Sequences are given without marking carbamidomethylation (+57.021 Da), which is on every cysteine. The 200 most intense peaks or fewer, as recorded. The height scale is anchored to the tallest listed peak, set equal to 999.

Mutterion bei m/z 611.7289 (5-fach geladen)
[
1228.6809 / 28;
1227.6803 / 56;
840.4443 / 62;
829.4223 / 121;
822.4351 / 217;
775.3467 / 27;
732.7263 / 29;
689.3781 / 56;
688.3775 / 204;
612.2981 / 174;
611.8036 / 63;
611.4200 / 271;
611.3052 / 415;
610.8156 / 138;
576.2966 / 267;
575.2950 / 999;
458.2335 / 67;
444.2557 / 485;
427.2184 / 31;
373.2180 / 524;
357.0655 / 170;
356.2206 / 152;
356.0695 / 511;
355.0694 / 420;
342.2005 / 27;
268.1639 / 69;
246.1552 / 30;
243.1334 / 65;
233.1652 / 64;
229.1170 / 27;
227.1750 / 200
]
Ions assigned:
227.18  b2
229.12  internal EV
243.13  internal LE
342.20  internal LEV
356.22  b3
373.22  y3
427.22  internal PLTD
444.26  y4
575.30  y5
576.30  y5 isotope
688.38  y6
689.38  y6 isotope
829.42  b8
1227.68  y11
1228.68  y11 isotope
Assignment: ILEVSATDIENTQLDGKPLTDLLMAPTR (90%)
Modified residues: none
Chemical formula: C132H224N34O46S
Monoisotopic mass: 3053.5955 Da
Cleavages seen: 8 of 27
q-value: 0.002
Taxon: Pseudomonas putida
Residues whose order the peaks leave open: V4-D8, I9-K17, P18-L22, P26-R28

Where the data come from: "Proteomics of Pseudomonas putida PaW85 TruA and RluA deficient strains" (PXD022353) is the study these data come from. This sample is of Pseudomonas putida KT2440 origin. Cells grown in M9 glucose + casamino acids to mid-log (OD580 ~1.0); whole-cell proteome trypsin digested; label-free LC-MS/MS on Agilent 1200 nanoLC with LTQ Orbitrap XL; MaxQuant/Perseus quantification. The sample: strain: PaW85 (KT2440 isogenic); material: whole cells; genotype: wild type; medium: M9 glucose + casamino acids; time: mid-log phase. Protease used: trypsin. These spectra were measured on LTQ Orbitrap XL.